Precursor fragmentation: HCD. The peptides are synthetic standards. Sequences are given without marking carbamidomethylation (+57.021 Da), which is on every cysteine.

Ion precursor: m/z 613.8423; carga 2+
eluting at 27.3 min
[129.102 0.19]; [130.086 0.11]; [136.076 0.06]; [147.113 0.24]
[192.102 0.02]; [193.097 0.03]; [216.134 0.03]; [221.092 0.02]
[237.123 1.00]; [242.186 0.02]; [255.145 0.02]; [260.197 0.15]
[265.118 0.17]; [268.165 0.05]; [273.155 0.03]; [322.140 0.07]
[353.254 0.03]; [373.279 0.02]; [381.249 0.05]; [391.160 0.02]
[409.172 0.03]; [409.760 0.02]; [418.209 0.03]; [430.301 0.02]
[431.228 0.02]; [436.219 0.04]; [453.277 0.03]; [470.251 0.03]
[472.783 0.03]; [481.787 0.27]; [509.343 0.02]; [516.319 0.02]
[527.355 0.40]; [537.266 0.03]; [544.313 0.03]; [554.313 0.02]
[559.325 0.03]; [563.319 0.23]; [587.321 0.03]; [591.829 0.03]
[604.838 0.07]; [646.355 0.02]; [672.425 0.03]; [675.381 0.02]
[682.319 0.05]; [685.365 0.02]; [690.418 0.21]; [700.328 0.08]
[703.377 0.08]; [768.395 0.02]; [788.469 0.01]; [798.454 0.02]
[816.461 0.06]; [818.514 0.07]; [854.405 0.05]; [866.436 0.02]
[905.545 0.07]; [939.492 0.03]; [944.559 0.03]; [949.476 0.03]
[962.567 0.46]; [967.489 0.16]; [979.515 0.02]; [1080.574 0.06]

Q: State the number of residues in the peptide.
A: The peptide has 11 residues.

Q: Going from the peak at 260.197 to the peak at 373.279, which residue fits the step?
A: The spacing of 113.082 matches leucine or isoleucine (L/I), whose residue mass is 113.084.

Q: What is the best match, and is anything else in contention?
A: TYGSKYPGLIK
Confidence in the match: very strong, 99%

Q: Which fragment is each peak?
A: 129.102 y1-18, 130.086 y1-17, 136.076 imm. Y, 147.113 y1, 193.097 internal YG-28, 216.134 internal SK, 221.092 internal YG, 237.123 a2, 242.186 y2-18, 255.145 internal GSK-18, 260.197 y2, 265.118 b2, 268.165 internal PGL, 273.155 internal GSK, 322.140 b3, 373.279 y3, 381.249 internal PGLI, 391.160 b4-18, 409.172 b4, 409.760 y7^2, 430.301 y4, 431.228 internal YPGL, 436.219 internal YGSK, 453.277 y8^2, 472.783 y9-18^2, 481.787 y9^2, 527.355 y5, 537.266 b5, 554.313 y10-18^2, 563.319 y10^2, 604.838 p-18^2, 682.319 b6-18, 690.418 y6, 700.328 b6, 818.514 y7, 854.405 b8, 905.545 y8, 939.492 a9, 944.559 y9-18, 949.476 b9-18, 962.567 y9, 967.489 b9, 1080.574 b10

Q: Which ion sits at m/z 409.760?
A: The identity of the m/z 409.760 peak is y7^2: the last 7 residues (KYPGLIK), charge 2+.